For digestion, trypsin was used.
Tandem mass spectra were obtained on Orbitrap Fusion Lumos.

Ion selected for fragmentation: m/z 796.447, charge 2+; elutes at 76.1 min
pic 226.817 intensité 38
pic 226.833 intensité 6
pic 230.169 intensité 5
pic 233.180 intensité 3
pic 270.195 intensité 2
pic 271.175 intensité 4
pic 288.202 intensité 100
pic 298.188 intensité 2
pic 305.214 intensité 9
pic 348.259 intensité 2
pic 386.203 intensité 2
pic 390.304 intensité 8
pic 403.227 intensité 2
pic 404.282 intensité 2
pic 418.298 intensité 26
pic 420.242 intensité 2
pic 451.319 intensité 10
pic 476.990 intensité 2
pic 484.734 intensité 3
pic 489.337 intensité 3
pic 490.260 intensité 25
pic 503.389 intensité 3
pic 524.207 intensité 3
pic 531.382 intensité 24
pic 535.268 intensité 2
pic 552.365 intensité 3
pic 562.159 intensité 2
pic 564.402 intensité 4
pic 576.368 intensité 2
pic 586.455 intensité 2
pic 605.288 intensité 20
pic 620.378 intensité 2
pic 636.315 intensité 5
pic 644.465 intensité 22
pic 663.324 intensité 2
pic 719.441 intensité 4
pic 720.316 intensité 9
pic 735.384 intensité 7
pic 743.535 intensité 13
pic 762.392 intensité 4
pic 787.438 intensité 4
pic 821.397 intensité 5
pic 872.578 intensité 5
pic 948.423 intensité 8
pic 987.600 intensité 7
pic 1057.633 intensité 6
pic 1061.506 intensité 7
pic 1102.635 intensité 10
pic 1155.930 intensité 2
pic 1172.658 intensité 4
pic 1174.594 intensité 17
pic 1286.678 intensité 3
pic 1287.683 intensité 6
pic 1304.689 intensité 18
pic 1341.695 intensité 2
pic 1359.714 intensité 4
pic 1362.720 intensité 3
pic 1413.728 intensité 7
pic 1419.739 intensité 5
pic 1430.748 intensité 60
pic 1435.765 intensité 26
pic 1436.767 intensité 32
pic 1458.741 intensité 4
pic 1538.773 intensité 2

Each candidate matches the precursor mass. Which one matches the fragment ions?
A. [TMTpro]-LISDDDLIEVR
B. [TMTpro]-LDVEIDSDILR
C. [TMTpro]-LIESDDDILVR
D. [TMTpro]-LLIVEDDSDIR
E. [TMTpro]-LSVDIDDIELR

(D)

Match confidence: 99%
Fragment annotation: 288.202: y2 | 403.227: y3 | 490.260: y4 | 605.288: y5 | 720.316: y6 | 948.423: y8 | 1061.506: y9 | 1174.594: y10 | 418.298: b1 | 531.382: b2 | 644.465: b3 | 743.535: b4 | 872.578: b5 | 987.600: b6 | 1102.635: b7 | 1304.689: b9 | 271.175: y2-NH3 | 386.203: y3-NH3 | 1286.678: b9-H2O | 390.304: a1 | 503.389: a2 | 787.438: prec-H2O++ | 305.214: cleaved tag